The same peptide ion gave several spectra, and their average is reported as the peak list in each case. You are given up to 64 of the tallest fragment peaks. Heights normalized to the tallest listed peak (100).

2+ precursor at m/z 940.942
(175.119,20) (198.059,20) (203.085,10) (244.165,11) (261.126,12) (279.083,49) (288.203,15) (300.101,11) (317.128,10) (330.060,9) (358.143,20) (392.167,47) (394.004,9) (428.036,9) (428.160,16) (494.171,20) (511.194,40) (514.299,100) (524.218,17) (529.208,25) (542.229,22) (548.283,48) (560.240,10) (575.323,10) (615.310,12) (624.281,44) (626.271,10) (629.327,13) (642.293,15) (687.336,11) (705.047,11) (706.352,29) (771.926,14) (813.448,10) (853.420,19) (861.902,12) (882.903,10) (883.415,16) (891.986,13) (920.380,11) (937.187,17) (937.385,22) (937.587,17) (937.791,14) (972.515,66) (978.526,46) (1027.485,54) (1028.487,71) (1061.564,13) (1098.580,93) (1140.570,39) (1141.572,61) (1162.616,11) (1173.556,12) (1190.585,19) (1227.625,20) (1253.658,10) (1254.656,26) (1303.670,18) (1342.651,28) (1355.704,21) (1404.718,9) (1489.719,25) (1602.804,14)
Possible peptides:
- MM(+15.99)LFDEPTSALDPELR (55%)
- M(+15.99)MLFDEPTSALDPELR (40%)
Too few site-determining ions to place the modification firmly.
Protein: Glutamine transport ATP-binding protein GlnQ (glnQ, P10346)
Species: Escherichia coli
Ions assigned (best match):
(175.119,20)(y1) (198.059,20)(?) (203.085,10)(?) (244.165,11)(?) (261.126,12)(?) (279.083,49)(b2) (288.203,15)(y2) (300.101,11)(?) (317.128,10)(?) (330.060,9)(?) (358.143,20)(?) (392.167,47)(b3) (394.004,9)(?) (428.036,9)(?) (428.160,16)(?) (494.171,20)(?) (511.194,40)(?) (514.299,100)(y4) (524.218,17)(?) (529.208,25)(?) (542.229,22)(?) (548.283,48)(?) (560.240,10)(?) (575.323,10)(?) (615.310,12)(?) (624.281,44)(?) (626.271,10)(?) (629.327,13)(y5) (642.293,15)(?) (687.336,11)(?) (705.047,11)(?) (706.352,29)(?) (771.926,14)(?) (813.448,10)(y7) (853.420,19)(?) (861.902,12)(?) (882.903,10)(?) (883.415,16)(?) (891.986,13)(?) (920.380,11)(?) (937.187,17)(?) (937.385,22)(?) (937.587,17)(?) (937.791,14)(?) (972.515,66)(?) (978.526,46)(?) (1027.485,54)(?) (1028.487,71)(?) (1061.564,13)(?) (1098.580,93)(y10) (1140.570,39)(?) (1141.572,61)(?) (1162.616,11)(?) (1173.556,12)(?) (1190.585,19)(?) (1227.625,20)(y11) (1253.658,10)(?) (1254.656,26)(?) (1303.670,18)(?) (1342.651,28)(y12) (1355.704,21)(?) (1404.718,9)(?) (1489.719,25)(y13) (1602.804,14)(y14)

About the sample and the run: In terms of species, the sample is from Escherichia coli. Ions fragmented via HCD.